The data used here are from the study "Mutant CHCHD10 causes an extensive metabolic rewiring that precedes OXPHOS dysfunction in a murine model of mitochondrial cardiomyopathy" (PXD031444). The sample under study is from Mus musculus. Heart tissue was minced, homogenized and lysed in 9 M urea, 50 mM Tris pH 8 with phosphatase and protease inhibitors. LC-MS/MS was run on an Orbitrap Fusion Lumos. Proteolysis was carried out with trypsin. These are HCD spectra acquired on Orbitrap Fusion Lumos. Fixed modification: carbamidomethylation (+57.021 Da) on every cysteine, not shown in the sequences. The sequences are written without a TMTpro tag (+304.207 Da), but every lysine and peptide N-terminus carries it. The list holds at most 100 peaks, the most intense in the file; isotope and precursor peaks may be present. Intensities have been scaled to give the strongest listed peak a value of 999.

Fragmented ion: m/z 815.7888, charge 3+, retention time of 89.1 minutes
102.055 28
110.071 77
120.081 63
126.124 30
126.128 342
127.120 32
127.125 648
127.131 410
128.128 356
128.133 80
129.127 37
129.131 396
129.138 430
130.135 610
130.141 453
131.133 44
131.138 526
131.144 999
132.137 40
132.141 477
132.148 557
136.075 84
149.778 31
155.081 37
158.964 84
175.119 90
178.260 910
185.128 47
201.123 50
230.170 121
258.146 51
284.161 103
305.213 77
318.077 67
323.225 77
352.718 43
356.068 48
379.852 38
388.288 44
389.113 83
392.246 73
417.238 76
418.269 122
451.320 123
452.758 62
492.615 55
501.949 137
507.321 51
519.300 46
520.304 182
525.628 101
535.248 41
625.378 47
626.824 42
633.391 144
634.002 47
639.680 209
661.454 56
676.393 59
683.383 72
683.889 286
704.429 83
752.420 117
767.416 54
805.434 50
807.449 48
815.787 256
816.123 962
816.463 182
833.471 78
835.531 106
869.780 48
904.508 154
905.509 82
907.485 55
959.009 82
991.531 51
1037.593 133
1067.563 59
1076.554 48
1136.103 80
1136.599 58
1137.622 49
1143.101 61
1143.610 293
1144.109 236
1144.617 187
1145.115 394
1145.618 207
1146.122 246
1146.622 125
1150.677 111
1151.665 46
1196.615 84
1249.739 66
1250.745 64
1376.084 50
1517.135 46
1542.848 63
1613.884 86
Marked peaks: 102.06 imm. E, 126.12 reporter ion, 126.13 reporter ion, 127.12 reporter ion, 127.13 reporter ion, 127.13 reporter ion, 128.13 reporter ion, 128.13 reporter ion, 129.13 reporter ion, 129.13 reporter ion, 129.14 reporter ion, 130.14 reporter ion, 130.14 reporter ion, 131.13 reporter ion, 131.14 reporter ion, 131.14 reporter ion, 132.14 reporter ion, 132.14 reporter ion, 132.15 reporter ion, 136.08 imm. Y, 175.12 y1, 305.21 whole tag, 392.25 b1, 418.27 y4++, 519.30 y6++, 520.30 b2, 625.38 y8++, 633.39 b3, 704.43 b4, 815.79 p+++, 833.47 b5, 835.53 y4, 904.51 b6, 905.51 b6 M+1, 1037.59 y6, 1067.56 b7, 1150.68 y7, 1196.62 b8, 1249.74 y8, 1250.75 y8 M+1
Proposed peptide: SQLAEAYEVLSDEVKR
Confidence: confident
Competing matches: none close
Molecular formula: C95[13C]14H179N23[15N]4O35; Calculated monoisotopic mass: 2444.3408 Da; Precursor mass error: +1.5 ppm; Organism: Mus musculus; Observed mass: 2444.345 Da; Residues the ladder does not order: S11-D12, E13-K15